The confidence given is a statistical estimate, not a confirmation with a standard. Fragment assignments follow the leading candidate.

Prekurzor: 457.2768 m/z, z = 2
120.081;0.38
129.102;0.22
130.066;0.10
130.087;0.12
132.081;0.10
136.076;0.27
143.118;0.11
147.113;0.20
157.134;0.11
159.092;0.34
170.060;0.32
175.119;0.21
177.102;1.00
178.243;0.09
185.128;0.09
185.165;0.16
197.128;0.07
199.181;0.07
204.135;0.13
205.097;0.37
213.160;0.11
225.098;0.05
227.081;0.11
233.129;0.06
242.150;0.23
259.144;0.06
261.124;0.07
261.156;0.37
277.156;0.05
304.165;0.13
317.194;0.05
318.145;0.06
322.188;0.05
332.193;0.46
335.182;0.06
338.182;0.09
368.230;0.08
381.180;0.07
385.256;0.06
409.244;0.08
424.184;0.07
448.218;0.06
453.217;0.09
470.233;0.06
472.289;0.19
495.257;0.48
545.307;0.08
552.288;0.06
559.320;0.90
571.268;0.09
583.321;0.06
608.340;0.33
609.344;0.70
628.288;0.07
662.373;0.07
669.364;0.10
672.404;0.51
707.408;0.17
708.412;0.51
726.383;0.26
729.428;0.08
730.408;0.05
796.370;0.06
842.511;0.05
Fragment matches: 175.119: y1 | 242.150: b3 | 368.230: y3-NH3 | 385.256: y3 | 472.289: y4 | 559.320: y5 | 608.340: b7-H2O | 672.404: y6 | 842.511: y8
Sequence: AGLLSSPLR, firm
PTMs: none | Chemical formula: C40H72N12O12 | Monoisotopic mass: 912.5393 Da | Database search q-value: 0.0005 | Precursor neutral mass: 912.539 Da | Order taken from the database: G2-L3, P7-L8
Probably co-isolated: GFVLYAGGK/2 at m/z 456.25, with 147.113: y1 | 204.135: y2 | 205.097: b2 | 261.156: y3 | 304.165: b3 | 332.193: y4 | 495.257: y5 | 707.408: y7

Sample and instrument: Sample from Moorella thermoacetica ATCC 39073. Recorded for this sample: strain: ATCC 39073. Enzymatic digestion was performed using trypsin. Recorded with HCD fragmentation (instrument: Orbitrap Fusion Lumos).